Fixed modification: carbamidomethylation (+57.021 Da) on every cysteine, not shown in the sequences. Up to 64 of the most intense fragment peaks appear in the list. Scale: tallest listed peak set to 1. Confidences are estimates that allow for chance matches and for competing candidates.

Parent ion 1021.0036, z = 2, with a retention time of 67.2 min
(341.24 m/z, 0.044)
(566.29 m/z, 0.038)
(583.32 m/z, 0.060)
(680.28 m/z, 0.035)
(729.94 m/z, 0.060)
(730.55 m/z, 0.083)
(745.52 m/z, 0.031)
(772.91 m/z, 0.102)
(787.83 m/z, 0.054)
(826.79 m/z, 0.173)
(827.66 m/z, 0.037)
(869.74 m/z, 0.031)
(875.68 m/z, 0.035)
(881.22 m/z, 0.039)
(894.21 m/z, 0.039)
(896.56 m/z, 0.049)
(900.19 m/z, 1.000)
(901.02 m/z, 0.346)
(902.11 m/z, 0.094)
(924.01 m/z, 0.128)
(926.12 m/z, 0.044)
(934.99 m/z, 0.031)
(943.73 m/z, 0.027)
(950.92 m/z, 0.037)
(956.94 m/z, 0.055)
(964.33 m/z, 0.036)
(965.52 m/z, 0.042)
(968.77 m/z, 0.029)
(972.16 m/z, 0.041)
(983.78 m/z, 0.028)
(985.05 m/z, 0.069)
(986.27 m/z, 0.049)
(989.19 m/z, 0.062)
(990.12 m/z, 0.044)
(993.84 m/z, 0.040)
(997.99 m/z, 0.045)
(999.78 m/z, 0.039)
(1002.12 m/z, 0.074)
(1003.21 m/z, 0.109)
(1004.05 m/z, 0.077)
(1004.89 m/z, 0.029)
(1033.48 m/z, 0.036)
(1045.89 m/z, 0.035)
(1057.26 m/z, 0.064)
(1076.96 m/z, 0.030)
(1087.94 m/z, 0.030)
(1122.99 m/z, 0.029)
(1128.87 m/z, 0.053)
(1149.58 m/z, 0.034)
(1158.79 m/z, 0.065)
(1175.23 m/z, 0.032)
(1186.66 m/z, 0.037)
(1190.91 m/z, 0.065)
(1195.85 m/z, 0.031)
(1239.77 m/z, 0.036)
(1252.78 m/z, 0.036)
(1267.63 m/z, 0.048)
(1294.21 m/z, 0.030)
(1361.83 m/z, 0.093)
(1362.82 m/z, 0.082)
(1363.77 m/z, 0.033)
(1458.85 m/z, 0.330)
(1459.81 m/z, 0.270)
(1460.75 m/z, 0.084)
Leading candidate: LEPENPPPYEEAMNVALK
Chance of being right: 0.90
Lower-ranked matches: none
PTMs: none; Monoisotopic mass: 2039.9874 Da; Explained intensity: 40%; Protein's organism: Rattus norvegicus; Neutral mass: 2039.993 Da; Order not fixed by the main ion series: L1-E2, P3-N5, P7-E10, E11-K18
Peak assignments: b5-NH3 = 566.29 | b5 = 583.32 | b6 = 680.28 | y13^2 = 729.94 | y8 = 875.68 | y16^2 = 900.19 | a11 = 1267.63 | y12 = 1361.83 | y12+i = 1362.82 | y13 = 1458.85 | y13+i = 1459.81

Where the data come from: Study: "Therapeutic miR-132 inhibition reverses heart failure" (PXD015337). Sample: Rattus norvegicus. Sample details: material: neonatal rat cardiomyocytes, membrane protein fraction. Cleavage enzyme: trypsin. Note that the instrument was Orbitrap Fusion Lumos. Fragment tolerance: 0.5 m/z.